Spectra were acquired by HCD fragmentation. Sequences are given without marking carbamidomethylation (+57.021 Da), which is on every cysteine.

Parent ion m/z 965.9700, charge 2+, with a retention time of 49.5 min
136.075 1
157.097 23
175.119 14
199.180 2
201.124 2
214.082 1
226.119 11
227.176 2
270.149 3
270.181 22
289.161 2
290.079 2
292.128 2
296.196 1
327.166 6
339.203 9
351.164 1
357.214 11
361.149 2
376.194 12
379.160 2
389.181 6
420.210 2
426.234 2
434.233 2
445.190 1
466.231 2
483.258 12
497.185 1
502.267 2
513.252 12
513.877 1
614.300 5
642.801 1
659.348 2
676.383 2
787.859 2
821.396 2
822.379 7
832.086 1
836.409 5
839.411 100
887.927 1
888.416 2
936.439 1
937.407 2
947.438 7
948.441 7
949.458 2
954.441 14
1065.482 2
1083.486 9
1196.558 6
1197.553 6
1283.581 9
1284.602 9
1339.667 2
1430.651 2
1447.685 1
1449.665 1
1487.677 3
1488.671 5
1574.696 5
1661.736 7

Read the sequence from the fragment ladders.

Precursor: m/z 965.9700; charge: 2+; neutral mass: 1929.925 Da.

Here is the y series, read from the C-terminus and starting from water plus a proton (19.018):
y1 175.119: +156.101 = R
y2 289.161: +114.042 = N
y3 376.194: +87.033 = S
y4 513.252: +137.058 = H
y5 614.300: +101.048 = T
y7 839.411: +225.111 = a gap (could be P + Q, in either order)
y8 954.441: +115.030 = D
y9 1083.486: +129.045 = E
y10 1196.558: +113.072 = L/I
y11 1283.581: +87.023 = S
y12 1430.651: +147.070 = F
y13 1487.677: +57.026 = G
y14 1574.696: +87.019 = S
y15 1661.736: +87.040 = S
What is left from the last y ion to MH+: 269.20 = a gap (could be L/I + R, in either order)

Reading the b ions from the N-terminus, with a proton (1.007) as the start:
b(n) 157.097: +156.090 = a gap (could be R, or G + V, in either order)
b(n) 270.181: +113.084 = L/I
b(n) 357.214: +87.033 = S

The steps fix [gap 156.090]LSSGFSLED[gap 225.111]THSNR, where a mass stands for residues that they leave open. L stands for leucine or isoleucine, which have the same mass.

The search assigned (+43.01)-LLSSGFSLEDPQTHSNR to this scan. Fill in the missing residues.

(+43.01)-L weighs 156.090, for the gap of 156.090.
PQ weighs 225.111, for the gap of 225.111.
The whole peptide comes to 1929.918 Da, against 1929.925 measured.

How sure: 99%
Fragment matches: [(175.12, "y1"), (289.16, "y2"), (376.19, "y3"), (513.25, "y4"), (614.30, "y5"), (839.41, "y7"), (954.44, "y8"), (1083.49, "y9"), (1196.56, "y10"), (1283.58, "y11"), (1430.65, "y12"), (1487.68, "y13"), (1574.70, "y14"), (787.86, "y14++"), (1661.74, "y15"), (887.93, "y16++"), (157.10, "b1"), (270.18, "b2"), (357.21, "b3"), (821.40, "y7-H2O"), (822.38, "y7-NH3"), (936.44, "y8-H2O"), (937.41, "y8-NH3"), (1065.48, "y9-H2O"), (339.20, "b3-H2O"), (426.23, "b4-H2O"), (483.26, "b5-H2O"), (201.12, "LS internal"), (226.12, "PQ internal"), (292.13, "SGF internal"), (327.17, "PQT internal"), (379.16, "SSGF internal"), (445.19, "SLED internal"), (1197.55, "y10 isotope")]